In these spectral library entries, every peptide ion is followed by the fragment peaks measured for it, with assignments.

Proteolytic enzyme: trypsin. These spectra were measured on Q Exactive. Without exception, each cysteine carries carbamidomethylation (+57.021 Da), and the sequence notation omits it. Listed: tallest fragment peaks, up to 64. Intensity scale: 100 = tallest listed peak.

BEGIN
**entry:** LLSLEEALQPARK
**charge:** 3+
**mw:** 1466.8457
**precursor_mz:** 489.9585
m/z|Intensität|Zuordnung
101.0707|13|imm(Q)
102.0556|16|imm(E)
104.0536|7|
110.0718|12|
115.0873|3|
120.0815|12|
128.1076|3|
130.0862|7|y1-NH3
136.0760|8|
141.1030|3|
147.1137|9|y1
157.1337|3|
173.1292|99|internal LS-CO
175.1194|13|
183.1125|4|internal LS-H2O
199.1809|79|a2
201.0875|3|internal EA
201.1241|46|internal LS
215.1405|12|internal LE-CO
227.1762|15|b2
231.0981|3|internal EE-CO
236.1550|3|y4++
241.0820|10|internal EE-H2O
243.1342|11|internal LE
257.1979|24|
259.0938|14|internal EE
284.1245|3|
286.1876|3|y2-NH3
291.1807|3|
296.1979|7|b3-H2O
303.2143|3|y2
308.1712|3|
312.1188|7|internal EEA-H2O
312.1537|3|
314.2075|5|b3
325.1982|8|internal PAR
326.1820|3|
330.1297|11|internal EEA
330.1665|11|internal SLE
343.2095|39|
357.2249|3|y3-NH3
441.1996|4|
454.2853|17|y4-NH3
471.3073|100|y4
512.2358|6|
521.2932|3|y9++
530.2491|7|
581.3531|8|
582.3381|9|y5-NH3
584.3501|11|
599.3641|35|y5
655.3882|8|
712.4532|22|y6
713.4452|12|
738.3991|3|b7-H2O
767.4325|3|
783.4886|28|y7
784.4717|13|
895.4984|3|y8-NH3
912.5294|43|y8
914.5242|3|
1023.5724|3|y9-H2O
1041.5762|23|y9
1134.5293|3|
END
Estimated confidence: 0.99

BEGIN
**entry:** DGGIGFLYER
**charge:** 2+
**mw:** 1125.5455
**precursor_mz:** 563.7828
m/z|Intensität|Zuordnung
112.0875|2|imm(R-NH3)
116.0710|2|
120.0813|10|imm(F)
127.0505|4|
131.0704|1|
133.0865|29|
136.0760|8|imm(Y)
143.1185|14|internal GI-CO
145.0612|7|a2
157.0612|2|
158.0923|4|y1-NH3
171.1133|3|internal GI
173.0563|29|b2
175.1196|25|y1
177.1023|3|internal GF-CO
177.1131|4|
184.0721|2|
185.0566|8|
205.0980|7|internal GF
210.1244|1|
212.0678|4|b3-H2O
228.1351|2|internal GGI
230.0779|38|b3
233.1647|2|
245.1652|1|
249.1606|3|internal LY-CO
265.1203|4|internal YE-CO
269.1246|4|
273.1605|2|
277.1556|3|internal LY
287.1004|2|
287.1354|5|y2-NH3
293.1144|5|internal YE
297.1569|3|
304.1616|5|y2
315.1676|5|
318.1826|11|internal IGF
332.1240|2|
354.1782|1|
432.1892|1|
450.1998|10|y3-NH3
467.2253|10|y3
580.3109|20|y4
727.3826|15|y5
767.3752|3|y6-NH3
784.4008|100|y6
897.4792|5|y7
954.5049|3|y8
END
Estimated confidence: 0.99

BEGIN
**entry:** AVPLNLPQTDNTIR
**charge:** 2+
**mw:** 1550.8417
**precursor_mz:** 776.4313
m/z|Intensität|Zuordnung
120.0812|4|
129.1028|1|
136.0760|2|
143.1183|5|a2
158.0926|2|y1-NH3
171.1134|3|b2
175.1197|13|y1
183.1137|2|
183.1497|24|internal PL-CO
200.1402|11|internal LN-CO
211.1445|19|internal PL
226.1190|2|internal PQ
228.1351|11|internal LN
262.1199|2|
268.1669|2|b3
271.1769|3|y2-NH3
288.2033|2|y2
325.1887|52|internal PLN
375.2033|4|
385.2212|2|
393.2518|2|
410.2772|8|
421.2457|2|
438.2724|7|internal PLNL
442.1955|2|internal PQTD
503.2963|13|y4
532.2939|1|
618.3247|2|y5
683.4264|1|
719.3733|5|y6
759.4169|6|
847.4338|3|y7
900.4674|1|
927.4582|6|y8-NH3
944.4819|100|y8
1057.5625|12|y9
1154.5844|1|y10-NH3
1171.6122|26|y10
1173.5983|1|
1284.6935|4|y11
1295.6527|1|
1381.7400|7|y12
END
Estimated confidence: 0.99

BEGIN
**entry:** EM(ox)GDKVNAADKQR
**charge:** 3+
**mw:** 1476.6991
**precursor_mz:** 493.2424
m/z|Intensität|Zuordnung
102.0556|14|a1
115.1627|3|
118.8819|3|
129.1025|100|
141.0656|4|
158.0929|4|y1-NH3
158.9647|5|
167.0818|39|
175.1195|29|y1
178.0504|6|
185.0920|5|
195.0771|76|
196.0612|13|
198.1222|4|
213.0870|9|b2-CH4SO
216.1402|4|y3++
226.1193|15|
244.1289|6|internal DK
259.0753|19|b2-H2O
273.6531|5|y4++
283.1404|9|
286.1510|5|y2-NH3
303.1788|25|y2
309.1742|9|y5++
345.1906|2|
382.2059|6|y10+++
400.2173|10|internal GDKV
401.2156|3|y11+++
431.2744|57|y3
445.4146|12|
451.2449|5|y8++
466.2410|3|
466.5743|5|
477.2046|5|
546.3007|67|y4
576.2678|6|
592.8019|6|y11-NH3++
594.2860|7|
602.3258|2|
617.3380|36|y5
688.3729|26|y6
708.3324|5|
785.3928|8|y7-NH3
802.4166|40|y7
884.4621|5|y8-NH3
901.4808|9|y8
1054.5942|6|
1201.6326|37|y11
1395.7043|19|
END
Estimated confidence: 0.99

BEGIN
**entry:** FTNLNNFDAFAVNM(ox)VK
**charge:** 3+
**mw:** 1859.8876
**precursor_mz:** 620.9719
m/z|Intensität|Zuordnung
103.0550|5|
120.0812|100|imm(F)
129.1026|4|y1-H2O
130.0868|1|y1-NH3
143.1177|4|
147.1131|4|y1
175.1190|2|
176.1074|4|
181.0969|1|
185.1647|2|
191.1182|6|
198.0879|2|
199.1800|3|
200.1397|3|
203.0664|9|
213.1607|2|
219.1139|6|
221.1282|4|a2
227.1758|4|
228.1343|3|
229.0941|2|
231.1131|3|b2-H2O
255.1451|9|
262.0854|5|
263.1034|1|
272.1728|5|
285.1571|2|internal AVN
288.1551|3|
297.1553|4|
302.1345|3|
312.1904|1|
316.1507|35|
325.1494|1|
329.2183|3|y3-CH4SO
345.1560|4|b3-H2O
361.1532|4|internal VNM(ox)
363.1664|5|b3
368.1910|2|
383.2275|1|
393.2164|4|y3
401.2386|1|
426.2340|2|
429.2346|6|
432.1879|1|internal AVNM(ox)
443.2639|6|y4-CH4SO
448.2546|2|a4
476.2479|2|b4
486.3024|1|
507.2611|9|y4
542.3313|7|y5-CH4SO
583.3561|39|
606.3322|10|y5
613.3713|10|y6-CH4SO
670.2815|1|
677.3671|13|y6
687.3145|2|b6-NH3
704.3339|5|b6
714.3972|32|
760.4353|3|y7-CH4SO
813.4664|63|
815.4625|2|
824.4194|2|y7
926.5479|11|
1807.4282|2|
END
Estimated confidence: 0.99

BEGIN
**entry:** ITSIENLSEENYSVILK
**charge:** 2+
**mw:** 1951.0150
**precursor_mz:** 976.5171
m/z|Intensität|Zuordnung
102.0551|3|imm(E)
112.0643|5|
129.1027|12|y1-H2O
130.0863|8|y1-NH3
136.0759|8|imm(Y)
142.1230|8|
147.1131|20|y1
155.1182|3|
161.0919|3|internal TS-CO
171.0769|3|internal TS-H2O
173.1285|36|internal SI-CO
183.1132|8|internal SI-H2O
187.1086|3|internal SV
187.1446|18|a2
189.0879|5|internal TS
197.1286|35|b2-H2O
200.1393|3|internal NL-CO
201.1238|18|internal SI
215.1387|23|b2
217.0815|6|internal SE
226.0820|5|internal EN-H2O
228.1345|6|internal NL
243.1342|12|internal IE
244.0934|18|internal EN
260.1979|25|y2
266.1498|36|
284.1608|100|b3-H2O
300.1930|3|internal SVI
302.1708|16|b3
312.1542|4|internal SIE-H2O
330.1648|5|internal SIE
346.1240|6|internal SEE
355.1241|4|internal EEN-H2O
357.1767|17|internal IEN
373.1347|4|internal EEN
373.2807|20|y3
397.2436|5|b4-H2O
409.1704|3|
426.1997|3|
431.2126|7|internal TSIE
460.1659|6|internal SEEN
472.3513|11|y4
509.2353|4|
510.2238|3|
528.2325|3|
544.3046|4|b5
557.3013|3|
559.3797|19|y5
575.2417|3|
605.2246|3|
623.2225|5|
623.3108|5|
641.3130|6|b6-NH3
722.4436|5|y6
791.3194|6|
965.5240|18|y8
1094.5547|4|y9
1181.6079|53|y10
1182.5940|23|
1294.6799|13|y11
1295.6660|5|
1408.7140|14|y12
1537.7467|18|y13
1883.0619|6|
END
Estimated confidence: 0.99